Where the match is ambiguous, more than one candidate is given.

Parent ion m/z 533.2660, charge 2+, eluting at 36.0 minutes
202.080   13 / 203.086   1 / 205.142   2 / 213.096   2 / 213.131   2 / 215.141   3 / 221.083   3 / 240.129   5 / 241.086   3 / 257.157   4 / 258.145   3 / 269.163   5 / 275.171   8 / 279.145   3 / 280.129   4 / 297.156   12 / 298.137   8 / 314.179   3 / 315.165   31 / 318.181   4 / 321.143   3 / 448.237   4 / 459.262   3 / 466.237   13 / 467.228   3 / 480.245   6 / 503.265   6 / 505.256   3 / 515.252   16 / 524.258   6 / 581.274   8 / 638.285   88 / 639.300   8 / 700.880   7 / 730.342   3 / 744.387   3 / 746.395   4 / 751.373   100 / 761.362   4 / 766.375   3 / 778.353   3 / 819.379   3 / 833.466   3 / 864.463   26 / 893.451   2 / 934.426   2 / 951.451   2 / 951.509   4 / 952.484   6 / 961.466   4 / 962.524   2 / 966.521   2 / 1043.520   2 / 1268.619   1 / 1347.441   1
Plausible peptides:
#1 NSIIGDQYR - 90%
Modified residues: none
Matched intensity: 64%
Bonds covered: 5 of 8
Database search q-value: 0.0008
Interpreted peaks: 751.37 [y6] | 638.29 [y5] | 315.17 [b3] | 864.46 [y7] | 466.24 [y3] | 202.08 [b2] | 297.16 [b3-H2O] | 581.27 [y4] | 298.14 [b3-NH3] | 524.26 [precursor-H2O++]

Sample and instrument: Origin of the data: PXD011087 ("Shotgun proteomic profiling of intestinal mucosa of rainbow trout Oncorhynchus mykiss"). The origin of the sample is Oncorhynchus mykiss. Experimental condition: material: posterior intestinal mucosa; treatment: Yersinia ruckeri biotype 2 (A7959-11) bath exposure; time: 3 days post exposure; extract: FASP tryptic digest. Digestion enzyme: trypsin. MS used: TripleTOF 5600.